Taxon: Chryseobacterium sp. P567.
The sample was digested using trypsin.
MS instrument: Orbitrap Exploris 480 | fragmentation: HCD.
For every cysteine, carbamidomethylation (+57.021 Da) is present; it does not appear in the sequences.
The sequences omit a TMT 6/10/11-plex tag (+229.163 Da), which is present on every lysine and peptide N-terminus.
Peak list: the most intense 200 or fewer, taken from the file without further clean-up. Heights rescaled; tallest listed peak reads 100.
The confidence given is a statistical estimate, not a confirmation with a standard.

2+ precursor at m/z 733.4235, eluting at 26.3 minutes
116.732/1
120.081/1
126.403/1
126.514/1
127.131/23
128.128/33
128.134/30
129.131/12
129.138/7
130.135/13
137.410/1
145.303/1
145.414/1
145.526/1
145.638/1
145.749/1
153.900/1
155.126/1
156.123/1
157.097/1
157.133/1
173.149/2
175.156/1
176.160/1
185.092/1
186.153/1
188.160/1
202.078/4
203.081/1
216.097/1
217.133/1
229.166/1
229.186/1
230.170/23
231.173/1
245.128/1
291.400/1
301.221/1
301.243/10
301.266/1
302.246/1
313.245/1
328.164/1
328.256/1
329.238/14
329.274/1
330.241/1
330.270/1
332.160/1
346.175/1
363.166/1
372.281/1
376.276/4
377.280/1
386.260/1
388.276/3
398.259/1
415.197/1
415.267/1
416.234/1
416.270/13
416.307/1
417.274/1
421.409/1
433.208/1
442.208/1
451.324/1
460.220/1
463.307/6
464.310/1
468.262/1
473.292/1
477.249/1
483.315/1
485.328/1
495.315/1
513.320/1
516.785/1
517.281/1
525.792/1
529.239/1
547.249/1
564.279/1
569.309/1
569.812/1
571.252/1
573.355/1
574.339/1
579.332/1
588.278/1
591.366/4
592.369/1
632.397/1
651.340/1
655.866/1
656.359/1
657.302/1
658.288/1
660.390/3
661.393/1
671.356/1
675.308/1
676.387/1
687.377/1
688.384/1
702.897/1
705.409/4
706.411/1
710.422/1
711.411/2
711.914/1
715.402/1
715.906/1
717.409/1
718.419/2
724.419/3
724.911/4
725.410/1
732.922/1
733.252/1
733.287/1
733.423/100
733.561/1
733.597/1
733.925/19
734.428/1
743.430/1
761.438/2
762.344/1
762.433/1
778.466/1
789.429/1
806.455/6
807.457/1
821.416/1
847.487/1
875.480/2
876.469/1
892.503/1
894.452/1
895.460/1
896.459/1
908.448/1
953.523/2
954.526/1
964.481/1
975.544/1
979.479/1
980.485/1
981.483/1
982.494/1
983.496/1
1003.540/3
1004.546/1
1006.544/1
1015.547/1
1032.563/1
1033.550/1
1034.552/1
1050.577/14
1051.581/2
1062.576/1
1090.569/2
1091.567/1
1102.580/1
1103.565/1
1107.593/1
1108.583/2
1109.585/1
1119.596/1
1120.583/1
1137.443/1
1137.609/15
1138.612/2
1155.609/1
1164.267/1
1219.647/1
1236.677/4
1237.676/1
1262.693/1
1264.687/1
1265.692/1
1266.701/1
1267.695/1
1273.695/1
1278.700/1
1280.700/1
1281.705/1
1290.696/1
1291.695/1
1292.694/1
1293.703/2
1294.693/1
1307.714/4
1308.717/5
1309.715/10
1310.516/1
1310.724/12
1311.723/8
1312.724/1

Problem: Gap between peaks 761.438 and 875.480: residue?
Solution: The gap is 114.042, which matches asparagine (N), residue mass 114.043.

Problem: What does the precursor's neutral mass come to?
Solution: Taking the proton mass 1.00728 off the m/z and then multiplying by 2 gives 1464.832 Da.

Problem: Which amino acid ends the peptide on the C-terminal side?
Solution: Lysine, K.

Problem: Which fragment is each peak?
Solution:
  376.276 y1 +K
  463.307 y2 +S
  591.366 y3 +Q
  705.409 y4 +N
  806.455 y5 +T
  953.523 y6 +F
  1050.577 y7 +P
  525.792 y7++
  1137.609 y8 +S
  569.309 y8++
  329.238 b1 +V
  416.270 b2 +S
  513.320 b3 +P
  660.390 b4 +F
  761.438 b5 +T
  875.480 b6 +N
  1003.540 b7 +Q
  1090.569 b8 +S
  573.355 y3-H2O
  574.339 y3-NH3
  688.384 y4-NH3
  789.429 y5-NH3
  468.262 y6-H2O++
  1032.563 y7-H2O
  1033.550 y7-NH3
  516.785 y7-H2O++
  517.281 y7-NH3++
  1119.596 y8-H2O
  1120.583 y8-NH3
  398.259 b2-H2O
  495.315 b3-H2O
  743.430 b5-H2O
  301.243 a1
  388.276 a2
  485.328 a3
  632.397 a4
  847.487 a6
  975.544 a7
  1062.576 a8
  724.419 precursor-H2O++
  724.911 precursor-NH3++
  733.423 precursor++
  157.097 internal-SP-CO
  185.092 internal-SP
  216.097 internal-TN
  217.133 internal-PF-CO
  245.128 internal-PF
  328.164 internal-PFT-H2O
  332.160 internal-SPF
  346.175 internal-PFT
  363.166 internal-FTN
  433.208 internal-SPFT
  460.220 internal-PFTN
  588.278 internal-PFTNQ
  675.308 internal-PFTNQS
  120.081 immonium F
  230.170 intact tag
  127.131 tag reporter
  128.128 tag reporter
  128.134 tag reporter
  129.131 tag reporter
  129.138 tag reporter
  130.135 tag reporter
  231.173 intact tag 13C
  302.246 a1 13C
  330.241 b1 13C
  377.280 y1 13C
  417.274 b2 13C
  464.310 y2 13C
  569.812 y8++ 13C
  592.369 y3 13C
  661.393 b4 13C
  706.411 y4 13C
  725.410 precursor-NH3++ 13C
  733.925 precursor++ 13C
  734.428 precursor++ 13C2
  807.457 y5 13C
  954.526 y6 13C
  1004.546 b7 13C
  1034.552 y7-NH3 13C
  1051.581 y7 13C
  1091.567 b8 13C
  1138.612 y8 13C

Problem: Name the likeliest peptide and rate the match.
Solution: VSPFTNQSK
Probability: 99%

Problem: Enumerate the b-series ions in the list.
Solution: b1, b2, b3, b4, b5, b6, b7 and b8.